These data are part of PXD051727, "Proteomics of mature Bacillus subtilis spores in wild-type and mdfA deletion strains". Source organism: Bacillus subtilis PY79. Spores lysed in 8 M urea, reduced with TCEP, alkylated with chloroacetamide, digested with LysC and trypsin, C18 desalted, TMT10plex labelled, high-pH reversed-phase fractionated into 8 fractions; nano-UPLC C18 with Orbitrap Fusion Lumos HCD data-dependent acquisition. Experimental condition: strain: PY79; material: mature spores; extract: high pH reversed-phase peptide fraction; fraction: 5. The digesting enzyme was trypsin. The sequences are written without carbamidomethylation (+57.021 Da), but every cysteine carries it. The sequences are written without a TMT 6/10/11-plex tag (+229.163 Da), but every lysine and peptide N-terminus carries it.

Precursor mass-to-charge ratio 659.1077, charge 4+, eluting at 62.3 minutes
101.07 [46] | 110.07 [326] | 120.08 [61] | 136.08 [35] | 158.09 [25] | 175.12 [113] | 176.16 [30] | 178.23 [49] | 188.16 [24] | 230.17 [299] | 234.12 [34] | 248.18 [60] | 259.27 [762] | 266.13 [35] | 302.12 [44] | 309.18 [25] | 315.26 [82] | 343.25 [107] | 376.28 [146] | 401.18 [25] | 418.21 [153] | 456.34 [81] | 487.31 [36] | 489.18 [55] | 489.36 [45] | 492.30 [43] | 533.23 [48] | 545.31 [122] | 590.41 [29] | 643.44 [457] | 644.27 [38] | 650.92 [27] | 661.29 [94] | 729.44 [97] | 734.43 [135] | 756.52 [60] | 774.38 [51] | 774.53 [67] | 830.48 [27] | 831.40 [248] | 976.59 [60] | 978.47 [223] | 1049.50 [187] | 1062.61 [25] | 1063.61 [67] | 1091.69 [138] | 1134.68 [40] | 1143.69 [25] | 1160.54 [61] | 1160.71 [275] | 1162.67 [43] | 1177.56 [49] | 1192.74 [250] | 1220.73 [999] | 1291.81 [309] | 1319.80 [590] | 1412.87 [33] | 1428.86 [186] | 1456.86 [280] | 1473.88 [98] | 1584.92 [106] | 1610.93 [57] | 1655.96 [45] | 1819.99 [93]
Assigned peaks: y1 175.12 | y3 418.21 | y4 533.23 | y5 661.29 | y6 774.38 | y7 831.40 | y8 978.47 | y9 1049.50 | y10 1177.56 | b1 343.25 | b2 456.34 | b4 734.43 | b5 1091.69 | b6 1220.73 | b7 1319.80 | b8 1456.86 | b9 1584.92 | b10 1655.96 | y1-17 158.09 | y3-17 401.18 | y5-17 644.27 | y10-17 1160.54 | a1 315.26 | a6 1192.74 | a7 1291.81 | a8 1428.86 | int. HQ 266.13 | int. KE 487.31 | imm. Q 101.07 | imm. H 110.07 | imm. F 120.08 | imm. Y 136.08 | cleaved tag 230.17
Hits: {"ILYDKEVHQAFGLQDNER": 0.99}
Chemical formula: C112[13C]8H187N29[15N]2O35; Calculated monoisotopic mass: 2632.4015 Da; Mass error: +0.1 ppm; Bonds covered: 15 of 17; Taxon: Bacillus subtilis; Residues the ladder does not order: Y3-D4, N16-E17
Apparently also in the isolation window: LSDIATIK, 2+, precursor 659.92. Ions: y1 376.28 | y2 489.36 | b3 545.31 | y3 590.41 | b5 729.44 | y5 774.53 | b6 830.48 | y7 976.59